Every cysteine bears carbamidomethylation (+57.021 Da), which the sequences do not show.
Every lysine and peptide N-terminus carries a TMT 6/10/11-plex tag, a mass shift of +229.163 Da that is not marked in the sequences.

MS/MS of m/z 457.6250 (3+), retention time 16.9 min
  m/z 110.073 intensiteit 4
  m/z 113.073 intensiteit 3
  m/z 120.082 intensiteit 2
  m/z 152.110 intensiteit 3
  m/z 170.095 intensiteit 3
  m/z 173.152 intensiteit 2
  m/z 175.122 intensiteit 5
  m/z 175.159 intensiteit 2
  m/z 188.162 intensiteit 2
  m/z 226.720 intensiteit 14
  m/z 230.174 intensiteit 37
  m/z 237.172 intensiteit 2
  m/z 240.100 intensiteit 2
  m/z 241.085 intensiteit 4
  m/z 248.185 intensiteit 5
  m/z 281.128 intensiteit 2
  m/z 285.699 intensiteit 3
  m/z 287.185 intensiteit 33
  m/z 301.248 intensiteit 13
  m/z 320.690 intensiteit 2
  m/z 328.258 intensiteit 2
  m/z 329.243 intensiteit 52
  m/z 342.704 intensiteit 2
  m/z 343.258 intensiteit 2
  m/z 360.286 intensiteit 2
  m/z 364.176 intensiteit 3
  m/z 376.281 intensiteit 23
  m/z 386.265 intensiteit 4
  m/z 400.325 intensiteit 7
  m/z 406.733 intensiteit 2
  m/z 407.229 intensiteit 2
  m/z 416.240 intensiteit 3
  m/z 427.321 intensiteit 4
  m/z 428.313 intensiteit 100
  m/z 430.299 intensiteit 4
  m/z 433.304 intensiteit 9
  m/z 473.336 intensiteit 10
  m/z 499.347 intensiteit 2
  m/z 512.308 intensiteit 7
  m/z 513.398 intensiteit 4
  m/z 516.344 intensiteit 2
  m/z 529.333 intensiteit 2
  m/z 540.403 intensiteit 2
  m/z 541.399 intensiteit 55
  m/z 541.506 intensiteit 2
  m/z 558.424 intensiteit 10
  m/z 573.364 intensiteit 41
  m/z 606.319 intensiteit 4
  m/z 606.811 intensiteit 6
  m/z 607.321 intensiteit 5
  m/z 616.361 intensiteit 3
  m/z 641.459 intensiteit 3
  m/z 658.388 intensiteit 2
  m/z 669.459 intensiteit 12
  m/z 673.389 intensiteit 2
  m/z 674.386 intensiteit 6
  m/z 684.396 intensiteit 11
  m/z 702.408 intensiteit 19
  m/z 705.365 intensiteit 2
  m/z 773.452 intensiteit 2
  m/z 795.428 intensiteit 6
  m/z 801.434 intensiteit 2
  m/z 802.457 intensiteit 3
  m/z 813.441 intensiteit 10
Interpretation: VVLQEGT(-h2o)GK
Assignment confidence: very likely
Modifications: dehydration on T7 | Chemical formula: C56[13C]8H109N13[15N]2O17 | Theoretical neutral mass: 1369.8335 Da | Mass error: +14.3 ppm | Intensity explained: 71% | Bonds covered: 8 of 8 | Precursor neutral mass: 1369.853 Da | Residues the ladder does not order: none
Marked peaks:
- 428.313: b2
- 541.399: b3
- 329.243: b1
- 573.364: y4
- 230.174: intact tag
- 287.185: y4++
- 376.281: y1
- 702.408: y5
- 301.248: a1
- 669.459: b4
- 684.396: y5-H2O
- 813.441: y6-NH3
- 433.304: y2
- 641.459: a4
- 342.704: y5-H2O++
- 516.344: y3
- 406.733: y6-H2O++

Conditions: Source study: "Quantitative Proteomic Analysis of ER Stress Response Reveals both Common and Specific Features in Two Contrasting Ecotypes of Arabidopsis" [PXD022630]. The sample was taken from Arabidopsis thaliana. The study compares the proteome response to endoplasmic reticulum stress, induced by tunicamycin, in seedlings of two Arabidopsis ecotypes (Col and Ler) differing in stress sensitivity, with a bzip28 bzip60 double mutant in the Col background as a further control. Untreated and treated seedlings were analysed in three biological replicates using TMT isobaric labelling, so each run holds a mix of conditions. Recorded for this sample: material: whole seedlings. The proteins had been digested by trypsin. Mass spectrometer: Q Exactive. Fragmentation method: HCD.